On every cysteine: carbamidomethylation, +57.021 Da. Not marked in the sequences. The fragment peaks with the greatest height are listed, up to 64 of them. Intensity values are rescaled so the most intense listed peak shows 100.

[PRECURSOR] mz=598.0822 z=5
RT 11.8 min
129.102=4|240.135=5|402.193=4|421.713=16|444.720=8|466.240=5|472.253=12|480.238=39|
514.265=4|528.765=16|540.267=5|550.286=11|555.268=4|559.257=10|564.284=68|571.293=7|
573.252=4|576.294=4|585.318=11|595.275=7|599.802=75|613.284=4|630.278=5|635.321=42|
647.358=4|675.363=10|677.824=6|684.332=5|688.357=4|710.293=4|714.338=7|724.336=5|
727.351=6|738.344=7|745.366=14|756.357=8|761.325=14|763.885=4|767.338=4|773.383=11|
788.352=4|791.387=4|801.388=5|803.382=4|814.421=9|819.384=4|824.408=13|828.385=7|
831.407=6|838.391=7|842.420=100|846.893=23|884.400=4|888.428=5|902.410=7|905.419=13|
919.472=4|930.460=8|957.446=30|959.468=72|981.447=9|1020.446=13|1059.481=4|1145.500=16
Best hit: TVVHQHEGAPAAAPVSSSDGMDPCISHTK, 99%
Chemical formula: C124H196N38O44S2
Theoretical neutral mass: 2985.3709 Da
Share of listed intensity explained: 67%
Cleavages seen: 14 of 28
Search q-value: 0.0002
Source protein: CHCH domain-containing protein (PPAR00522_LOCUS16366, A0A7S0YJP9)
Location: 114-142
Precursor neutral mass: 2985.375 Da
Residues the ladder does not order: T1-E7, P14-V15, G20-M21, C24-I25, S26-K29
Identified fragments: y4 = 472.25; y6 = 745.37; y7 = 842.42; y7^2+ = 421.71; y8 = 957.45; y10 = 1145.50; y10^2+ = 573.25; y14^2+ = 761.33; b7 = 831.41; b8 = 888.43; b8^2+ = 444.72; b9 = 959.47; b9^2+ = 480.24; b10^2+ = 528.77; b11^2+ = 564.28; b12^2+ = 599.80; b13^2+ = 635.32; b18^3+ = 576.29; y1-H2O = 129.10; y6-H2O = 727.35; y7-H2O = 824.41; APA internal = 240.14

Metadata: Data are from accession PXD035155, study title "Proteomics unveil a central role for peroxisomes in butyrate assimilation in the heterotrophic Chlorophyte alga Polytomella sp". The sample material stems from Polytomella sp. SAG 198.80. Total cell proteins stacked in 12% SDS-PAGE, in-gel trypsin digestion; nanoLC-MS/MS on Ultimate 3000 RSLCnano with C18 column (80 min gradient) and Q Exactive HF; label-free MS1 quantification. Proteins were proteolysed with trypsin. MS/MS acquired on Q Exactive HF.